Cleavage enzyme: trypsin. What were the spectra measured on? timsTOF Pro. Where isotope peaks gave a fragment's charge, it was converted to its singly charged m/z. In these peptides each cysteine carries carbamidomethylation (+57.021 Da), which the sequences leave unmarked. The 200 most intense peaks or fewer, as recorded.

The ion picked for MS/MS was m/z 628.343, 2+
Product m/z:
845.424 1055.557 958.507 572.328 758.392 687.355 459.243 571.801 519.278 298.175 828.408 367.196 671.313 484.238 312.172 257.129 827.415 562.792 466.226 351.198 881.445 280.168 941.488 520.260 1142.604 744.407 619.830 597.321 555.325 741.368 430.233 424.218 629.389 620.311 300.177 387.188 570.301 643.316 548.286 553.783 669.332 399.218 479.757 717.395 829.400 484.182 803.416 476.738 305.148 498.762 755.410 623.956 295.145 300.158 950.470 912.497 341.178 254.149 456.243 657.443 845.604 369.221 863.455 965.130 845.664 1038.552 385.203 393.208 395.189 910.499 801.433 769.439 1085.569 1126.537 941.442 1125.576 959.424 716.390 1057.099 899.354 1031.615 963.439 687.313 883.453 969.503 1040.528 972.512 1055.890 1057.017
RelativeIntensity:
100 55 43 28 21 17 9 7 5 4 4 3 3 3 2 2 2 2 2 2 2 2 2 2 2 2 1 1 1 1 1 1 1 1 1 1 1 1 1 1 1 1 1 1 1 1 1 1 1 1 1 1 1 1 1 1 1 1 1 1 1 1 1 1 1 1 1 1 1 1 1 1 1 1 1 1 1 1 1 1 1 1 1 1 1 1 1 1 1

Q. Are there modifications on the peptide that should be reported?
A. None.

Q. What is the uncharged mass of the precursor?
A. Using (m/z − 1.00728) × 2, the mass is 1254.671 Da.

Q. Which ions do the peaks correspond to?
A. 459.243 is y3 +FHR, 572.328 is y4 +L, 687.355 is y5 +D, 758.392 is y6 +A, 845.424 is y7 +S, 958.507 is y8 +L, 479.757 is y8++, 1055.557 is y9 +P, 571.801 is y10++ +S, 298.175 is b3 +LSP, 741.368 is y6-NH3, 827.415 is y7-H2O, 941.488 is y8-NH3, 519.278 is y9-H2O++, 562.792 is y10-H2O++, 280.168 is b3-H2O, 619.830 is p-NH3++, 387.188 is LSAD internal, 484.238 is PLSAD internal, 597.321 is PLSADL internal

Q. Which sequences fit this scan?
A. LSPLSADLFHR
Estimated confidence: 99%

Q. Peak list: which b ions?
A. b3.